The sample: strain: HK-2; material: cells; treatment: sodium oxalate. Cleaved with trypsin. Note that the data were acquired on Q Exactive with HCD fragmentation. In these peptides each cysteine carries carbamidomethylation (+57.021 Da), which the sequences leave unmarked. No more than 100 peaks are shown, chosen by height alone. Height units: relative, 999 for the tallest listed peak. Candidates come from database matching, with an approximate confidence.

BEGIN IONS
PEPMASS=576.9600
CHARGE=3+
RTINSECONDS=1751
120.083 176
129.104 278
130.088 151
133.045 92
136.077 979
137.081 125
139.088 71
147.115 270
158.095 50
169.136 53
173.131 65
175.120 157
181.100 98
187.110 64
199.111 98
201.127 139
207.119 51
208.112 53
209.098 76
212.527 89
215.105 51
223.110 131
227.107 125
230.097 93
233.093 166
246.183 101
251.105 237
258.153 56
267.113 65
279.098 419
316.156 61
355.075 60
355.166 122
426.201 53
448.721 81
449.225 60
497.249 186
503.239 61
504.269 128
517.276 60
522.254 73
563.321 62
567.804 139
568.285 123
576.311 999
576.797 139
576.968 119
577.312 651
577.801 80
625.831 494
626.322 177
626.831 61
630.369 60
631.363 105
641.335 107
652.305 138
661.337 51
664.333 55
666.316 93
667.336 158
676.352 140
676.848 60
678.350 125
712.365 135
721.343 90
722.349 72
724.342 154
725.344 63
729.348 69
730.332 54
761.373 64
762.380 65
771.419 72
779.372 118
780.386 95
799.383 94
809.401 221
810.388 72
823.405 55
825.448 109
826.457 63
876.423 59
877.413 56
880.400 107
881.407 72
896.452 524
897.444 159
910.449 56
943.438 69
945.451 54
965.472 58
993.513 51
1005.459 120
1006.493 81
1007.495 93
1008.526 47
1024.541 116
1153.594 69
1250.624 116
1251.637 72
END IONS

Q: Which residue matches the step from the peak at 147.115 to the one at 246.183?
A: The residue mass of valine (V) is 99.068, which matches the gap of 99.068.

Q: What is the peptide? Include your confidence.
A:
1) YDVTPEQALAHEEVK [0.99]

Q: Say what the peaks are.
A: y1+ (147.115) | y2+ (246.183) | y4+ (504.269) | y5+ (641.335) | y6+ (712.365) | y7+ (825.448) | y9+ (1024.541) | y10+ (1153.594) | y11+ (1250.624) | y11++ (625.831) | y12++ (676.352) | b2+ (279.098) | y1-H2O+ (129.104) | y1-NH3+ (130.088) | y10-H2O++ (568.285) | y12-H2O++ (667.336) | a2+ (251.105) | internal PEQ (355.166) | internal PEQA (426.201) | imm(Y) (136.077) | imm(Y) 13C (137.081) | y12++ 13C (676.848) | y7+ 13C (826.457) | y11+ 13C (1251.637)

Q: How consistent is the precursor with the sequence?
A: theoretical_mz=576.9528; error=+12.4 ppm.

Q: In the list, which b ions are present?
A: b2.